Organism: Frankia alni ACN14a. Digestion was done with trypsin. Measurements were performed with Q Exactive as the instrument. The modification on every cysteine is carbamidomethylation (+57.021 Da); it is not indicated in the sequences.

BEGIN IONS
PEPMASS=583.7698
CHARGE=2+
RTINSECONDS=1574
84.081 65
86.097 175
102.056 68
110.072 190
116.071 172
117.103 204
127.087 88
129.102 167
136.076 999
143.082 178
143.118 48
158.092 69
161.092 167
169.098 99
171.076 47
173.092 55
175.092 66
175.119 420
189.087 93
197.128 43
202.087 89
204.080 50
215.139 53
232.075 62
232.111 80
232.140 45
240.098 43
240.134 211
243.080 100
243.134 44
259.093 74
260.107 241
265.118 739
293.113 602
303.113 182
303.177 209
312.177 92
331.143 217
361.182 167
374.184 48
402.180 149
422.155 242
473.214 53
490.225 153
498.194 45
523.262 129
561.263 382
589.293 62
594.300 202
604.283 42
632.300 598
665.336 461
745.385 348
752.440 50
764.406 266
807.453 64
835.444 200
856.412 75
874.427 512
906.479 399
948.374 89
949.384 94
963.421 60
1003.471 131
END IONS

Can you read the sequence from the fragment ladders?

With m/z 583.7698 and charge 2+, the precursor has a neutral mass of 1165.525 Da.

y ladder (C-terminus first), start = water + proton (19.018):
y1 175.119: +156.101 = R
y? 361.182: +186.063 = perhaps W, or A + D, or E + G (order unknown)
y? 490.225: +129.043 = E
y? 561.263: +71.038 = A
y? 632.300: +71.037 = A
y? 745.385: +113.085 = L/I
y? 874.427: +129.042 = E
y? 1003.471: +129.044 = E
Gap between the last y ion and the whole peptide (MH+): 163.06 = Y

b ions, from the N-terminus, starting at a proton (1.007):
b2 293.113: +292.106 = perhaps E + Y (order unknown)
b3 422.155: +129.042 = E

These singly charged ions give only part of the sequence: YEELAAE<186.063>R. L is written for L/I.

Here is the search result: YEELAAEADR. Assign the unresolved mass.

186.063: AD, 186.064 by calculation
Peptide mass: 1165.525 Da (calculated).

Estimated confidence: almost certain, 99%
Marked peaks: {"L/I immonium": 86.097, "E immonium": 102.056, "Y immonium": 136.076, "int AA": 143.082, "y1-NH3+": 158.092, "y1+": 175.119, "int EL-CO": 215.139, "int EL": 243.134, "int EE": 259.093, "a2+": 265.118, "b2+": 293.113, "y3+": 361.182, "b3+": 422.155, "y4+": 490.225, "y5+": 561.263, "y6+": 632.300, "y7+": 745.385, "y8-H2O+": 856.412, "y8+": 874.427, "y9+": 1003.471}